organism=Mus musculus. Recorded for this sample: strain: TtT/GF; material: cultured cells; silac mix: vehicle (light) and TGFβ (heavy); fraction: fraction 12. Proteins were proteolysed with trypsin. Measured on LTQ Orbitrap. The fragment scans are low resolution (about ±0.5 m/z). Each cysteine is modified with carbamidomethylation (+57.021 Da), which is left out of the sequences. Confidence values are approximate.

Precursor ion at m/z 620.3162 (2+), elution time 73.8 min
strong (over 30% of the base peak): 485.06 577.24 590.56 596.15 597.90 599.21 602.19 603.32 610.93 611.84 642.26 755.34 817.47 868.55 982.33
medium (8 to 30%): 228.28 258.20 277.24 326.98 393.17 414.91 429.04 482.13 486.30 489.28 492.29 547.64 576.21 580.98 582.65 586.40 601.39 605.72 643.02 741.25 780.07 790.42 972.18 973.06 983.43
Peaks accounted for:
* 642.26 = y5
* 610.93 = precursor-H2O²⁺
* 755.34 = y6
* 982.33 = y8
* 485.06 = b4
* 868.55 = y7
* 741.25 = b6-NH3
* 482.13 = y4
* 972.18 = b8
* 983.43 = y8 iso1
* 258.20 = b2
Sequence: AWNLICDVSR[+6.0201]
P(correct): 99%
Calculated monoisotopic mass: 1238.6173 Da
Backbone bonds with an ion: 6 of 9
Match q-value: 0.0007
Stretches of unproven order: A1-W2, D7-V8, S9-R10